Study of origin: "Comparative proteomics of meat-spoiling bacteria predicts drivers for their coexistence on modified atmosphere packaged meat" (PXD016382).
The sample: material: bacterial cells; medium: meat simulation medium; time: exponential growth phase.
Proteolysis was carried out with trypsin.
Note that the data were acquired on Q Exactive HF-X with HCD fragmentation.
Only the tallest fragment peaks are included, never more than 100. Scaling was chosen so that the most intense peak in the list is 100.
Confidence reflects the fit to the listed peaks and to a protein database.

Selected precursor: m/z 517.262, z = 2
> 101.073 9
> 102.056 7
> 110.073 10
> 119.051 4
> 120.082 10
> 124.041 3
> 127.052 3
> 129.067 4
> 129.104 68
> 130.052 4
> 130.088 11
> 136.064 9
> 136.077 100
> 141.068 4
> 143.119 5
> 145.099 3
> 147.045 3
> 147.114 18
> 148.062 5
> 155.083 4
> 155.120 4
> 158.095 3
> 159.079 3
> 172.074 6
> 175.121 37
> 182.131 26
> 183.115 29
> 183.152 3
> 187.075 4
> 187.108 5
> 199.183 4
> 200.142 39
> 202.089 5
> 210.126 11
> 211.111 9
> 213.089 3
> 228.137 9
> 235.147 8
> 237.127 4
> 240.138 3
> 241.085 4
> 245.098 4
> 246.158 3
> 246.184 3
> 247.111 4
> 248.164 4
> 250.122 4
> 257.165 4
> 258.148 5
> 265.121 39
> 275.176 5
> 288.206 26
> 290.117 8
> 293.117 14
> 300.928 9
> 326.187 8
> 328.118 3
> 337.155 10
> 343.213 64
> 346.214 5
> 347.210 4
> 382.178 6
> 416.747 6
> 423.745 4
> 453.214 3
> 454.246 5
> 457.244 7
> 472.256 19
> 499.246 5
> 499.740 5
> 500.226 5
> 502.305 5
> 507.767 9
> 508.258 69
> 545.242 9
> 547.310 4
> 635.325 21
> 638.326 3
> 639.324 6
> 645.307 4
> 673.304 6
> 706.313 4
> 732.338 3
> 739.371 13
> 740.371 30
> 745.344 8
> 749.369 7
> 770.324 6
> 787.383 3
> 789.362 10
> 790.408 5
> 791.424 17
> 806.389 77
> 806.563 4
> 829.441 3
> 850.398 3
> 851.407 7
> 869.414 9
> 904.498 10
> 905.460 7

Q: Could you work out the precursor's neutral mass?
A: Evaluating 2 × (m/z − 1.00728) gives 1032.509 Da.

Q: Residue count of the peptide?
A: Residues: 9.

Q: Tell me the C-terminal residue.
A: R, that is, arginine.

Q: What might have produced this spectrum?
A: QVGNYEPAR
Certainty: confident

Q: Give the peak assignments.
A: 136.08 imm(Y); 806.39 y7+; 508.26 prec-H2O++; 343.21 y3+; 265.12 internal YE-CO; 200.14 a2+; 175.12 y1+; 635.33 y5+; 472.26 y4+; 293.12 internal YE; 210.13 b2-H2O+; 789.36 y7-NH3+; 228.14 b2+; 545.24 b5-NH3+; 101.07 a1+; 211.11 b2-NH3+; 326.19 y3-NH3+; 905.46 y8+; 749.37 y6+; 102.06 imm(E); 172.07 internal GN; 382.18 b4-NH3+; 673.30 b6-H2O+; 454.25 y4-H2O+; 257.17 a3+; 158.10 y1-NH3+; 246.16 y2+; 732.34 y6-NH3+

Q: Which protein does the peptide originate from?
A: Release factor glutamine methyltransferase (prmC, A0AB35G0Z1, Leuconostoc gelidum), residues 14 to 22.

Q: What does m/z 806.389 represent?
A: m/z 806.389 is due to y7+, that is, the last 7 residues (GNYEPAR), charge 1+.

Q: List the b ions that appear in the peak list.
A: b2.